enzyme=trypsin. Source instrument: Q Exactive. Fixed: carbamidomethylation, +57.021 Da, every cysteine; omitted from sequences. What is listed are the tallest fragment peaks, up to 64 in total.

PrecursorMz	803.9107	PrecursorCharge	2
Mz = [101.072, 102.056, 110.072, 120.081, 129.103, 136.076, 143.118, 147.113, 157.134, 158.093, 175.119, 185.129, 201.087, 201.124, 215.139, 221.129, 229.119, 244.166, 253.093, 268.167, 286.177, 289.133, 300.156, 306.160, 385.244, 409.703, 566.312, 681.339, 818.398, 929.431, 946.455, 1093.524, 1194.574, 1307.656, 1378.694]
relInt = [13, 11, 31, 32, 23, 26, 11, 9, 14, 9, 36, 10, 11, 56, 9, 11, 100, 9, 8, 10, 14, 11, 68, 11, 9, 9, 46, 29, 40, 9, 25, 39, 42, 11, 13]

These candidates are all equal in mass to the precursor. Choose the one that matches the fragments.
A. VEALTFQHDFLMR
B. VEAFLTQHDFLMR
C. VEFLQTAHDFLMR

(A)
Per candidate, the matched b and y ions number 13 for A, 11 for B and 8 for C.

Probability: 0.99
Peak annotations: [(229.119, "b2"), (300.156, "b3"), (201.124, "a2"), (566.312, "y4"), (1194.574, "y9"), (818.398, "y6"), (1093.524, "y8"), (175.119, "y1"), (120.081, "imm F"), (110.072, "imm H"), (681.339, "y5"), (946.455, "y7"), (286.177, "int ALT"), (157.134, "int AL-CO"), (1378.694, "y11"), (101.072, "imm Q"), (1307.656, "y10"), (289.133, "y2-NH3"), (102.056, "imm E"), (306.160, "y2"), (201.087, "int EA"), (185.129, "int AL"), (268.167, "int ALT-H2O"), (409.703, "y6++"), (215.139, "int LT"), (929.431, "y7-NH3"), (158.093, "y1-NH3"), (253.093, "int HD")]